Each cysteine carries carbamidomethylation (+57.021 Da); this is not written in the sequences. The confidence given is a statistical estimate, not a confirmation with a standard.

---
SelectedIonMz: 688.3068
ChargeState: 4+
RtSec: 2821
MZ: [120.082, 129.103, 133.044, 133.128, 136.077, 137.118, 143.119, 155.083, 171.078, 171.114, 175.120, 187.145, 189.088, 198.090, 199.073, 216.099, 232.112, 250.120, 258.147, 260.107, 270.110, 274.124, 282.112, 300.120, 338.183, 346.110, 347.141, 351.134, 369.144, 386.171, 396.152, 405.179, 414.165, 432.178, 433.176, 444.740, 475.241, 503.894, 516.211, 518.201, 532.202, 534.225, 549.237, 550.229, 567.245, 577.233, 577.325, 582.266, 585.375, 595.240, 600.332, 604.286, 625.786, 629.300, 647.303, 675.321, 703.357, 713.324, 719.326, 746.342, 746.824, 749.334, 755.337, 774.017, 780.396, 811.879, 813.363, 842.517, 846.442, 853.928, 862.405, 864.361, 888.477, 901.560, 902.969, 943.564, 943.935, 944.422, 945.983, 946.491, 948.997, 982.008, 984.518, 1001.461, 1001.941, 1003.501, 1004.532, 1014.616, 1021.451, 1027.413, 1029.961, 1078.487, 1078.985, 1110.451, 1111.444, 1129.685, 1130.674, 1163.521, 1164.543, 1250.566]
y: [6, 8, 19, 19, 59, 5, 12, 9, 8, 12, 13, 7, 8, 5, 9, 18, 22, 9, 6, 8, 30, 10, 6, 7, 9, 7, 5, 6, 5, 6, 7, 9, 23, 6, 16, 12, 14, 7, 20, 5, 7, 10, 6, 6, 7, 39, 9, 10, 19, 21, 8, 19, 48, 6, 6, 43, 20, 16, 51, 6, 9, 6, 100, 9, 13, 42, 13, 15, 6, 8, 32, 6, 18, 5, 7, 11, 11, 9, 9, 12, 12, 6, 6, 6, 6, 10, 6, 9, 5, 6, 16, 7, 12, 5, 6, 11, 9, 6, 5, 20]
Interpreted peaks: 755.337 is y12^2+; 136.077 is Imm-Y; 719.326 is y18^3+; 625.786 is y10^2+; 675.321 is y11^2+; 811.879 is y13^2+; 577.233 is b5-H2O; 862.405 is y14^2+; 270.110 is internal PGD; 414.165 is b4-H2O; 232.112 is internal CV-CO; 595.240 is b5; 703.357 is y5; 1250.566 is y10; 133.044 is Imm-C(cam); 604.286 is y4; 216.099 is internal TN; 888.477 is y7; 433.176 is internal YPGD; 1029.961 is y17^2+; 475.241 is y3; 175.120 is y1; 444.740 is y7^2+; 1078.985 is y18^2+ 13C; 943.935 is y15^2+; 274.124 is internal LC; 582.266 is y9^2+; 1003.501 is y8; 534.225 is internal PGDYT; 199.073 is b2-H2O; 338.183 is y2; 746.824 is y12-NH3^2+; 155.083 is internal PG; 189.088 is a2; 260.107 is internal CV; 567.245 is a5; 1078.487 is y18^2+; 300.120 is b3-H2O; 503.894 is y12^3+; 1027.413 is b9; 432.178 is b4; 647.303 is internal PGDYTL; 1110.451 is b10-H2O; 347.141 is internal CVS; 1021.451 is y17-NH3^2+; 198.090 is internal TN-H2O
Putative IDs:
* ESTNYPGDYTLCVSCDGKVEHYR - 99%
Modified residues: only the fixed ones | Elemental formula: C116H172N32O42S2 | Theoretical neutral mass: 2749.1748 Da | Precursor error: +8.4 ppm | Intensity explained: 65% | Backbone bonds with an ion: 17 of 22 | Organism: Homo sapiens | Neutral mass: 2749.198 Da

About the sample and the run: Organism: Homo sapiens. Recorded for this sample: extract: whole proteome; method: triplex SILAC (light/medium/heavy), basic reversed-phase fractionation, Q Exactive; silac mix: light DMSO, medium lenalidomide 1 uM, heavy lenalidomide 10 uM; fraction: 21. The sample was digested using trypsin. Fragmentation technique: HCD.